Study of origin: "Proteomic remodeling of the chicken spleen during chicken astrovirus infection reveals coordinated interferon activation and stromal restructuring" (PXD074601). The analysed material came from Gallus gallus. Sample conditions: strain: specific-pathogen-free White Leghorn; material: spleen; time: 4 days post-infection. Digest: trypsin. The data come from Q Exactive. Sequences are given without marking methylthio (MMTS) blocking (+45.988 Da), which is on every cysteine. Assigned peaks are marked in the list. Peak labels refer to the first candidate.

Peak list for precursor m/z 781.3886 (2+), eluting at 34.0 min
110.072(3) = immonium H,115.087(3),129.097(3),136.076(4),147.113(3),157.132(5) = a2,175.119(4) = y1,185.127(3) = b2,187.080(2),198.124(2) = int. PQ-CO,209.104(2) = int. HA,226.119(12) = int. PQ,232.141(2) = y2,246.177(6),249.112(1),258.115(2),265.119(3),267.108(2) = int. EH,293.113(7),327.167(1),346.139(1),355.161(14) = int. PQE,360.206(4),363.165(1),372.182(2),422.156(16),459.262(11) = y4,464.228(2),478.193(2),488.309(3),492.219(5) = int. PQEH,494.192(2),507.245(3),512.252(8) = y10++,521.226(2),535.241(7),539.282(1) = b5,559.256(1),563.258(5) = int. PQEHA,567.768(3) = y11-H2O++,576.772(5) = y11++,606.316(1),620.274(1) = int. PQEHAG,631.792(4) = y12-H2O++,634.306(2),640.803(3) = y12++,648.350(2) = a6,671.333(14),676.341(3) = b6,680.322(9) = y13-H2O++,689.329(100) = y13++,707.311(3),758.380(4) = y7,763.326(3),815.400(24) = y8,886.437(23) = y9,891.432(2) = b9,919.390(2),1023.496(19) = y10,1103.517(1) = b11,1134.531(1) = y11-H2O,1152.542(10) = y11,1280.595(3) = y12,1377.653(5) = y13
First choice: ALPQEHAGSPDVQGR 99%
Modified residues: none | Chemical formula: C65H104N22O23 | Monoisotopic mass: 1560.7645 Da | Precursor error: -1.2 ppm | Share of listed intensity explained: 74% | Protein's organism: Gallus gallus | Precursor neutral mass: 1560.763 Da